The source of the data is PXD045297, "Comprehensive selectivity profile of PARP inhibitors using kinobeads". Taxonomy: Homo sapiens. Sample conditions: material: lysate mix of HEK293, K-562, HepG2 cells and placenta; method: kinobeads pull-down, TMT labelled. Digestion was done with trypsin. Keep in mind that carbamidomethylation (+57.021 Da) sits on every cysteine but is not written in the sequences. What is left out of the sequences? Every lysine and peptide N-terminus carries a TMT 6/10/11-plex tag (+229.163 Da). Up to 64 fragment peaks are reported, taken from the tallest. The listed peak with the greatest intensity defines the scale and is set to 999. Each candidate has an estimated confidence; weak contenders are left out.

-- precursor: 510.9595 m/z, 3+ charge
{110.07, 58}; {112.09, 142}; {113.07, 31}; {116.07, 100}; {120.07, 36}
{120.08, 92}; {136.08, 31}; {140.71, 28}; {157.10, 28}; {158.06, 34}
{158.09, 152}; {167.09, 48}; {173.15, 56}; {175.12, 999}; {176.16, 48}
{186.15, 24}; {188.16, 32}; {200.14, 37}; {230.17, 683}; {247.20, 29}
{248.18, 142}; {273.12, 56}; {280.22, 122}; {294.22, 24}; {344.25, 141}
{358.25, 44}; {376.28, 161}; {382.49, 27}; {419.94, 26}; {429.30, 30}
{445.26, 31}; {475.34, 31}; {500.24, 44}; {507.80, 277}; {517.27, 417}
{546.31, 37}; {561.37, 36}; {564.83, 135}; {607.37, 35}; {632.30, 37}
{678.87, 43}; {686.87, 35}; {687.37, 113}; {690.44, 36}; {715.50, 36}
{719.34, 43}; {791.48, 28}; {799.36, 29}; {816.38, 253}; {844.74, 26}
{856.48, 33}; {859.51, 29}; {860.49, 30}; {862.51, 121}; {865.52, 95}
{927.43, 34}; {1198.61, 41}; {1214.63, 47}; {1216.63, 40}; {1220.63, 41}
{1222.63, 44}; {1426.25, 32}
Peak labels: 175.12 y1 +R; 517.27 y4 +NLD; 632.30 y5 +N(+0.98); 719.34 y6 +S; 816.38 y7 +P; 294.22 b1 2+ +K; 715.50 b2 +Q; 358.25 b2 2+; 507.80 b5 2+ +PSN(+0.98); 564.83 b6 2+ +N; 678.87 b8 2+ +LD; 158.09 y1-NH3; 273.12 y2-NH3; 500.24 y4-NH3; 799.36 y7-NH3; 927.43 y8-NH3; 112.09 imm(R-NH3); 230.17 tag ion
Assignment: KQPSN(+0.98)NLDR
Estimated probability: 99%
Mods: deamidation on N5 | Calculated mass: 1529.8568 Da | Mass error: -0.1 ppm | Share of listed intensity explained: 60% | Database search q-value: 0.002 | From protein: Protein kinase C alpha type (PRKCA, P17252) | Organism: Homo sapiens | Observed mass: 1529.857 Da | Residues the ladder does not order: L7-D8